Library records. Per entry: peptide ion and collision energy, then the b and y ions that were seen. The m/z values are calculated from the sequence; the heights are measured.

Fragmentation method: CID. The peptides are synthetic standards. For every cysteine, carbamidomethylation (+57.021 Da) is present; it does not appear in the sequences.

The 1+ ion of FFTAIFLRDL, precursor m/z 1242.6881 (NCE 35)
396.192 | 0.015 = b3+
403.230 | 0.013 = y3+
467.229 | 0.027 = b4+
516.314 | 0.031 = y4+
580.313 | 0.061 = b5+
663.382 | 0.052 = y5+
727.381 | 0.080 = b6+
776.466 | 0.037 = y6+
840.465 | 0.043 = b7+
847.504 | 0.066 = y7+
948.551 | 0.049 = y8+
996.567 | 0.480 = b8+
1095.620 | 0.027 = y9+
1111.594 | 1.000 = b9+

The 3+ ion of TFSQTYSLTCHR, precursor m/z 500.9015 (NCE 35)
156.593 | 0.001 = y2++
175.119 | 0.008 = y1+
236.608 | 0.001 = y3++
249.123 | 0.077 = b2+
287.132 | 0.004 = y4++
312.178 | 0.004 = y2+
336.155 | 0.004 = b3+
343.674 | 0.002 = y5++
387.190 | 0.007 = y6++
464.214 | 0.005 = b4+
468.721 | 0.018 = y7++
472.209 | 0.010 = y3+
519.245 | 0.025 = y8++
565.262 | 0.003 = b5+
573.256 | 0.010 = y4+
583.275 | 0.024 = y9++
626.791 | 1.000 = y10++
663.793 | 0.001 = b11++
686.340 | 0.003 = y5+
700.325 | 0.039 = y11++
728.325 | 0.001 = b6+
773.372 | 0.005 = y6+
815.357 | 0.001 = b7+
928.441 | 0.001 = b8+
936.436 | 0.001 = y7+
1037.483 | 0.001 = y8+
1165.542 | 0.001 = y9+

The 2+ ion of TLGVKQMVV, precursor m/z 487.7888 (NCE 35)
215.139 | 0.165 = b2+
217.155 | 0.047 = y2+
250.166 | 0.001 = b5++
272.160 | 0.041 = b3+
314.195 | 0.008 = b6++
348.195 | 0.008 = y3+
352.212 | 0.004 = y6++
371.229 | 0.369 = b4+
379.715 | 0.084 = b7++
380.723 | 0.016 = y7++
429.249 | 1.000 = b8++
476.254 | 0.013 = y4+
499.324 | 0.008 = b5+
604.349 | 0.134 = y5+
627.382 | 0.020 = b6+
703.417 | 0.018 = y6+
758.423 | 0.256 = b7+
760.439 | 0.490 = y7+
857.491 | 0.385 = b8+
873.523 | 0.002 = y8+

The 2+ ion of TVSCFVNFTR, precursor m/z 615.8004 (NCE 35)
175.119 | 0.013 = y1+
201.123 | 0.112 = b2+
276.167 | 0.095 = y2+
288.155 | 0.038 = b3+
392.211 | 0.006 = y6++
423.235 | 0.131 = y3+
448.186 | 0.027 = b4+
472.226 | 0.038 = y7++
515.742 | 0.800 = y8++
537.278 | 0.321 = y4+
565.277 | 0.028 = y9++
595.254 | 0.053 = b5+
636.346 | 0.218 = y5+
694.323 | 0.054 = b6+
783.415 | 0.320 = y6+
808.366 | 0.031 = b7+
943.445 | 0.126 = y7+
955.434 | 0.044 = b8+
1030.477 | 1.000 = y8+
1056.482 | 0.032 = b9+
1129.546 | 0.001 = y9+

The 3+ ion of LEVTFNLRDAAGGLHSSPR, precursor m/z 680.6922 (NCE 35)
223.622 | 0.007 = y4++
243.134 | 0.274 = b2+
272.172 | 0.042 = y2+
292.151 | 0.152 = y5++
342.202 | 0.058 = b3+
348.693 | 0.019 = y6++
359.204 | 0.100 = y3+
377.204 | 0.047 = y7++
405.714 | 0.180 = y8++
441.233 | 0.106 = y9++
443.250 | 0.062 = b4+
446.236 | 0.359 = y4+
476.752 | 0.223 = y10++
487.277 | 0.028 = b8++
534.265 | 0.080 = y11++
544.790 | 0.051 = b9++
580.309 | 0.068 = b10++
583.295 | 0.496 = y5+
612.316 | 0.165 = y12++
615.828 | 0.075 = b11++
644.338 | 0.089 = b12++
668.858 | 1.000 = y13++
672.849 | 0.402 = b13++
696.379 | 0.067 = y6+
704.361 | 0.063 = b6+
725.879 | 0.219 = y14++
729.391 | 0.072 = b14++
753.400 | 0.147 = y7+
797.920 | 0.303 = b15++
799.413 | 0.757 = y15++
810.422 | 0.311 = y8+
817.445 | 0.048 = b7+
841.436 | 0.309 = b16++
881.459 | 0.137 = y9+
933.479 | 0.082 = b18++
952.496 | 0.042 = y10+
963.993 | 0.496 = y18++
973.547 | 0.036 = b8+
1067.523 | 0.055 = y11+
1088.573 | 0.117 = b9+
1159.611 | 0.049 = b10+
1223.624 | 0.005 = y12+
1230.648 | 0.078 = b11+
1287.669 | 0.021 = b12+
1344.691 | 0.060 = b13+
1457.775 | 0.109 = b14+

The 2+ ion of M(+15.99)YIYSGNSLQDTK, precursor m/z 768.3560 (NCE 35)
248.160 | 0.042 = y2+
311.106 | 0.257 = b2+
346.185 | 0.002 = y6++
363.187 | 0.063 = y3+
403.206 | 0.001 = y7++
424.190 | 0.577 = b3+
431.717 | 0.001 = y8++
475.233 | 0.005 = y9++
491.246 | 0.071 = y4+
556.765 | 0.009 = y10++
587.253 | 0.109 = b4+
604.330 | 0.055 = y5+
613.307 | 0.020 = y11++
674.285 | 0.058 = b5+
691.362 | 0.077 = y6+
694.838 | 0.007 = y12++
731.307 | 0.017 = b6+
805.405 | 0.053 = y7+
845.350 | 0.044 = b7+
862.427 | 0.266 = y8+
932.382 | 0.047 = b8+
949.458 | 0.477 = y9+
1045.466 | 0.034 = b9+
1112.522 | 1.000 = y10+
1173.525 | 0.053 = b10+
1225.606 | 0.260 = y11+
1288.551 | 0.070 = b11+
1388.669 | 0.009 = y12+
1389.599 | 0.035 = b12+

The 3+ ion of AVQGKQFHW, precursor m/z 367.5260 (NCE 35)
171.113 | 0.123 = b2+
205.097 | 0.015 = y1+
242.648 | 0.005 = b5++
245.116 | 0.001 = y3++
299.171 | 0.025 = b3+
306.677 | 0.005 = b6++
309.145 | 0.007 = y4++
342.156 | 0.005 = y2+
356.193 | 0.014 = b4+
373.193 | 0.002 = y5++
380.211 | 0.001 = b7++
401.703 | 0.131 = y6++
448.741 | 0.024 = b8++
465.733 | 1.000 = y7++
484.288 | 0.006 = b5+
489.224 | 0.010 = y3+
515.267 | 0.042 = y8++
612.346 | 0.001 = b6+
617.283 | 0.005 = y4+
745.378 | 0.001 = y5+
759.415 | 0.001 = b7+
802.399 | 0.001 = y6+